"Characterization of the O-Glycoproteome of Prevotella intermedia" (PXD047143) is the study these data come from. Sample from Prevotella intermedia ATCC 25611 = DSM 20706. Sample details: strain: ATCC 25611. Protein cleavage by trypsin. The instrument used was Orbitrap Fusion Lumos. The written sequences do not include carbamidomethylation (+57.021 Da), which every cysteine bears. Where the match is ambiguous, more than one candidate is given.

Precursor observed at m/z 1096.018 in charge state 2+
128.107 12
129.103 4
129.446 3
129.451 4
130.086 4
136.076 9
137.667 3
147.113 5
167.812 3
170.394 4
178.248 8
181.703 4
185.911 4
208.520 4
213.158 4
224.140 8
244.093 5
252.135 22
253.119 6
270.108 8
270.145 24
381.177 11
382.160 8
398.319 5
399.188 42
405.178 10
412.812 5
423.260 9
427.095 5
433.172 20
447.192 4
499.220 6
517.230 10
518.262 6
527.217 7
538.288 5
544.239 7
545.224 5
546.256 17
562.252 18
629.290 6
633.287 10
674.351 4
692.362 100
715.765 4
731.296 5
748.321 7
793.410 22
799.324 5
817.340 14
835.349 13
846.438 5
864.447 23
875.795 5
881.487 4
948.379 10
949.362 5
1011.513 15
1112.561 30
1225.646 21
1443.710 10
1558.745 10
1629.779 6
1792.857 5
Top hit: [Acetyl]-LNEYADSMITFATPGDYIK
Confidence in the match: 60%
What each peak is:
a1: 128.107
y1-H2O: 129.103
y1-NH3: 130.086
immonium Y: 136.076
y1: 147.113
internal-NE: 244.093
b2-H2O: 252.135
b2-NH3: 253.119
internal-PGD: 270.108
b2: 270.145
b3-H2O: 381.177
b3-NH3: 382.160
b3: 399.188
y3: 423.260
internal-PGDY: 433.172
internal-DSMI: 447.192
y4: 538.288
b4-H2O: 544.239
b4-NH3: 545.224
internal-PGDYI: 546.256
b4: 562.252
b5: 633.287
y6-H2O: 674.351
y6: 692.362
b6-NH3: 731.296
b6: 748.321
y7: 793.410
b7-H2O: 817.340
b7: 835.349
y8-H2O: 846.438
y8: 864.447
b8-H2O: 948.379
b8-NH3: 949.362
y9: 1011.513
y10: 1112.561
y11: 1225.646
y13: 1443.710
y14: 1558.745
y15: 1629.779
y16: 1792.857